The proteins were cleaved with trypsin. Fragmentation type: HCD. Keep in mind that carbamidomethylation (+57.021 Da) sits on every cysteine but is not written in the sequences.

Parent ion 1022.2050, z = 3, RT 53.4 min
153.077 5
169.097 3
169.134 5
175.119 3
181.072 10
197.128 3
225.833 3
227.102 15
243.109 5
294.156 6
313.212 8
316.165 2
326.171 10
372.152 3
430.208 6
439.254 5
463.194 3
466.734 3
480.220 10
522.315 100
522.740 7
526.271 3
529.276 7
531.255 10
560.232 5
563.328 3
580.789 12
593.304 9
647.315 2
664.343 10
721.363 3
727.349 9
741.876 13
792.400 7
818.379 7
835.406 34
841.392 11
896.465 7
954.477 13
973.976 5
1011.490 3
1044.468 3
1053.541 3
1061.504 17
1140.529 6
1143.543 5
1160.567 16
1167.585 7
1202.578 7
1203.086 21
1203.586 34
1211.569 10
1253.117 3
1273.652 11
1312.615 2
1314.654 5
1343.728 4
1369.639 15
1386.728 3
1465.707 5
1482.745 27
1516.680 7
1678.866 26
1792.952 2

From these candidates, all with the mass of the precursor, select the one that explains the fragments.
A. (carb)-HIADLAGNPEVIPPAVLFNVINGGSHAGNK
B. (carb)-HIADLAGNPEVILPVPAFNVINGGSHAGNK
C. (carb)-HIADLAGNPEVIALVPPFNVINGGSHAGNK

Result: B, (carb)-HIADLAGNPEVILPVPAFNVINGGSHAGNK. b and y ions matched to peaks: 21 for A, 24 for B and 21 for C.

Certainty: 85%
Peak labels:
| m/z | ion |
|---|---|
| 153.08 | a1 |
| 169.10 | internal PA |
| 169.13 | internal PV-CO |
| 181.07 | b1 |
| 197.13 | internal PV |
| 227.10 | internal PE |
| 243.11 | internal AGN |
| 294.16 | b2 |
| 316.17 | internal PAF |
| 326.17 | internal PEV |
| 430.21 | internal PAFN |
| 439.25 | internal PEVI |
| 466.73 | b9++ |
| 480.22 | b4 |
| 522.74 | b10-NH3++ |
| 526.27 | y5 |
| 529.28 | internal PAFNV |
| 531.26 | b10++ |
| 580.79 | b11++ |
| 593.30 | b5 |
| 664.34 | b6 |
| 721.36 | b7 |
| 727.35 | y8 |
| 741.88 | y15++ |
| 818.38 | b8-NH3 |
| 835.41 | b8 |
| 841.39 | y9 |
| 954.48 | y10 |
| 1044.47 | b10-NH3 |
| 1053.54 | y11 |
| 1061.50 | b10 |
| 1143.54 | b11-NH3 |
| 1160.57 | b11 |
| 1167.59 | y12 |
| 1273.65 | b12 |
| 1314.65 | y13 |
| 1386.73 | b13 |
| 1465.71 | y15-NH3 |
| 1482.75 | y15 |
| 1678.87 | y17 |